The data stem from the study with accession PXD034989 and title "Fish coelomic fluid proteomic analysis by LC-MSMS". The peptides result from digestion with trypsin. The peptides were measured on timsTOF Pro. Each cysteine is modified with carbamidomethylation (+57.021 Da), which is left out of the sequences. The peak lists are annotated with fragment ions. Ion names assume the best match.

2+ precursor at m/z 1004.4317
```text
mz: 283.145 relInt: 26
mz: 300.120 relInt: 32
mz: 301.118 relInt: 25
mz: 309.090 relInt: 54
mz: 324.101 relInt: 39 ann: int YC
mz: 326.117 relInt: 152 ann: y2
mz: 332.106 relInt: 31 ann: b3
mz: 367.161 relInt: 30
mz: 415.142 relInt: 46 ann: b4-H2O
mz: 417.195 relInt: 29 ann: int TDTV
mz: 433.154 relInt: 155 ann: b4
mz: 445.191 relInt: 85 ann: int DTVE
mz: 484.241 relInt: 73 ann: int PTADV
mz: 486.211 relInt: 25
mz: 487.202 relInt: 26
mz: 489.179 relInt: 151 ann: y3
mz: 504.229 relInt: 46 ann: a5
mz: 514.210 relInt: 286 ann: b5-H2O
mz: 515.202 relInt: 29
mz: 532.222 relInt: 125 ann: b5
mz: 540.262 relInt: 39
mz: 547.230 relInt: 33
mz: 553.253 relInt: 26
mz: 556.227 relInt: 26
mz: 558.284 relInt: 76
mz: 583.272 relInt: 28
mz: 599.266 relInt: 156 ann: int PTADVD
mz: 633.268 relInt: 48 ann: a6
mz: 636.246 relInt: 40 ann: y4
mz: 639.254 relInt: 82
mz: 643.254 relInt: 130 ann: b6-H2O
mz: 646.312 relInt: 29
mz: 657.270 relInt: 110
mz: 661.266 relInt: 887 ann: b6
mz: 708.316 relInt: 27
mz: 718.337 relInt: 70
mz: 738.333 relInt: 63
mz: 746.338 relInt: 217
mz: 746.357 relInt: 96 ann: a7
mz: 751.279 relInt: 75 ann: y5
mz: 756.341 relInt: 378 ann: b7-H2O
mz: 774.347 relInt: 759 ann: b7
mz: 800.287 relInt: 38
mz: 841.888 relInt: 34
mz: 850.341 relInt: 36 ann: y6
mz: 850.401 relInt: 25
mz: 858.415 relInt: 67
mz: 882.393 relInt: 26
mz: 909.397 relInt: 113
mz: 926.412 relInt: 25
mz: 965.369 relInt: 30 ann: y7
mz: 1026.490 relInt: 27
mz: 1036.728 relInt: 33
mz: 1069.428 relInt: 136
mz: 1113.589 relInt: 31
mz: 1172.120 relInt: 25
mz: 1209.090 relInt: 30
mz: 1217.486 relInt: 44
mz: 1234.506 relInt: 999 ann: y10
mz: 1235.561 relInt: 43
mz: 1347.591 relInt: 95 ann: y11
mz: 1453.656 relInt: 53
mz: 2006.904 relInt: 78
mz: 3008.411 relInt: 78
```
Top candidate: DTDTVEIPTADVDFYCF
Posterior probability: 99%
Mods: only the fixed ones
Error: +1.6 ppm
Matched intensity: 71%
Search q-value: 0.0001
Precursor neutral mass: 2006.849 Da
Residues the ladder does not order: D1-D3, P8-A10, C16-F17